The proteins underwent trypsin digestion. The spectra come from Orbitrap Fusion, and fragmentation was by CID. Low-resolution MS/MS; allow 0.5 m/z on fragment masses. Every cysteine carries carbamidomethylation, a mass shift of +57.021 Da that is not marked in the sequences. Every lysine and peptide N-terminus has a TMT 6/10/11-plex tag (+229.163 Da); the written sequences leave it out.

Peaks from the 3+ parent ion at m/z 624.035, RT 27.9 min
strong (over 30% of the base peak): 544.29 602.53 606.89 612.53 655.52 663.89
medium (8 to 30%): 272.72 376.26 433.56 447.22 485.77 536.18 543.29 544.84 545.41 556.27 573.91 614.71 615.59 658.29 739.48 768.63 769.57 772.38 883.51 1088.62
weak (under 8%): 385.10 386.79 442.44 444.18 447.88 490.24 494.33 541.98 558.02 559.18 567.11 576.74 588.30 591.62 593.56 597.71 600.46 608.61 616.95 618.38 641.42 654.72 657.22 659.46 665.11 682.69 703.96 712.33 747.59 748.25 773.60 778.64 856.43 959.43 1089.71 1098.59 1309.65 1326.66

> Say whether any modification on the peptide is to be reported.
No modifications to list.

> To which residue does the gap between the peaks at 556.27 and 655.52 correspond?
The gap is 99.25, which matches valine (V), residue mass 99.07.

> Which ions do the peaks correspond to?
y1 +K	376.26
y2 +A	447.22
y3 +P	544.29
y3^2	272.72
y5 +NN	772.38
y5^2	386.79
y7^2 +SQ	494.33
b3 +NLV	556.27
b4 +V	655.52
b6 +LD	883.51
b8 +SQ	1098.59
b9^2 +N	606.89
b10 +N	1326.66
b10^2	663.89
b11^2 +P	712.33
y4-17	641.42
b10-17	1309.65
y4 or y10^2	658.29

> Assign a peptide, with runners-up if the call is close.
NLVVLDSQNNPAK
Confidence: 0.99
Alternative assignments: nothing close

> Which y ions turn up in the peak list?
y1, y2, y3, y5 and y7.

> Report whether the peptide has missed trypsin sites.
None present.